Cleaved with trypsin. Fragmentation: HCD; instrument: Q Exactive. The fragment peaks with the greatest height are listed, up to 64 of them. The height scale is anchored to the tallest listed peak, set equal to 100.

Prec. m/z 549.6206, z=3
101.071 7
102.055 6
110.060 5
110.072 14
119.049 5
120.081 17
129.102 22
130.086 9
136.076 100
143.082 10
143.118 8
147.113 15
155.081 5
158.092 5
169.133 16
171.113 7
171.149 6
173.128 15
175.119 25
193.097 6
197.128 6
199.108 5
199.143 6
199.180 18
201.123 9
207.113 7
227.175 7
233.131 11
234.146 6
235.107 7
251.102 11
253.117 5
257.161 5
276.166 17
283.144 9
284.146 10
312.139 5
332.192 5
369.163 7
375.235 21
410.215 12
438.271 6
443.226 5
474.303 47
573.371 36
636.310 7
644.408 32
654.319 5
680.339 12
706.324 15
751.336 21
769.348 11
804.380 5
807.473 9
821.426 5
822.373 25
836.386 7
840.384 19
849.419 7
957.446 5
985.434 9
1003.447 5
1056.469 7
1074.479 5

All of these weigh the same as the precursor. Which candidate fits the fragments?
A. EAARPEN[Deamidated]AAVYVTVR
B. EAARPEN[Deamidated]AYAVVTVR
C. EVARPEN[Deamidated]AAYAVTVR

EAARPEN[Deamidated]AYAVVTVR, labeled B. Matched b and y fragment ions: 7 for A, 11 for B and 3 for C.

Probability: 0.99
Annotation:
102.055 → a1
136.076 → imm(Y)
143.082 → internal AA
143.118 → internal AV-CO
158.092 → y1-NH3
171.113 → internal AV
171.149 → internal VV-CO
173.128 → internal VT-CO
175.119 → y1
199.143 → internal VV
201.123 → internal VT
207.113 → internal AY-CO
235.107 → internal AY
257.161 → y2-NH3
375.235 → y3
410.215 → b4-H2O
474.303 → y4
573.371 → y5
636.310 → b6-H2O
644.408 → y6
654.319 → b6
751.336 → b7-H2O
769.348 → b7
807.473 → y7
822.373 → b8-H2O
840.384 → b8
985.434 → b9-H2O
1003.447 → b9
1056.469 → b10-H2O
1074.479 → b10